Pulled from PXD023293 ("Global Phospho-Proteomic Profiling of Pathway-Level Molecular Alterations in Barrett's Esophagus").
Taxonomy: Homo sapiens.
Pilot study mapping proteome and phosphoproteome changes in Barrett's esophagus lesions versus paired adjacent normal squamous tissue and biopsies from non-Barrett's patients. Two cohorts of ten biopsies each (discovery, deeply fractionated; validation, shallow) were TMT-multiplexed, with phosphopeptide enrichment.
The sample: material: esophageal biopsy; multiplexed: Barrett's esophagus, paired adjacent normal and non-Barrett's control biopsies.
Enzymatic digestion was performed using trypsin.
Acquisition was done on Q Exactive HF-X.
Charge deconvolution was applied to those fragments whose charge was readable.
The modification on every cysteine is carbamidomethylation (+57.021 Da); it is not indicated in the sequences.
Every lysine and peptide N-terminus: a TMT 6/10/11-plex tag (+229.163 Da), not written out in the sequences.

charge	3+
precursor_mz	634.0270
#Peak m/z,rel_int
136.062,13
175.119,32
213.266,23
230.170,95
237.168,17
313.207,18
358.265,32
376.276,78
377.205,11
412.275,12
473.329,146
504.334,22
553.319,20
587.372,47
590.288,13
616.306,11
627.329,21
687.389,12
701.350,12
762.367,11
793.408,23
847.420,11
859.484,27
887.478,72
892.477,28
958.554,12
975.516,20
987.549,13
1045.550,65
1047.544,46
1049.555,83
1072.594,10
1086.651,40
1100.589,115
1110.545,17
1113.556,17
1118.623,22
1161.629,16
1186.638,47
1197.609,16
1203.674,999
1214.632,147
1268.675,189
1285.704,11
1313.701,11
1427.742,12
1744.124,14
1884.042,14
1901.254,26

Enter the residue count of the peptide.
13 residues.

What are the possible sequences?
RPSTSEVNNVNPK, high

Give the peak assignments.
230.170	cleaved tag
237.168	y2^2
358.265	y1-H2O
376.276	y1
473.329	y2
587.372	y3
859.484	a6
887.478	b6
1072.594	a8
1100.589	b8
1186.638	a9
1197.609	b9-NH3
1214.632	b9
1285.704	a10
1313.701	b10
1427.742	b11

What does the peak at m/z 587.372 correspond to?
m/z 587.372 is assigned as y3, that is, the last 3 residues (NPK), charge 1+.

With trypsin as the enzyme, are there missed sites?
Missed sites: 0.

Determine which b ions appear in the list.
b6, b8, b9, b10 and b11.

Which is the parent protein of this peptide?
Zinc finger protein 280D (ZNF280D, Q6N043), residues 177 to 189.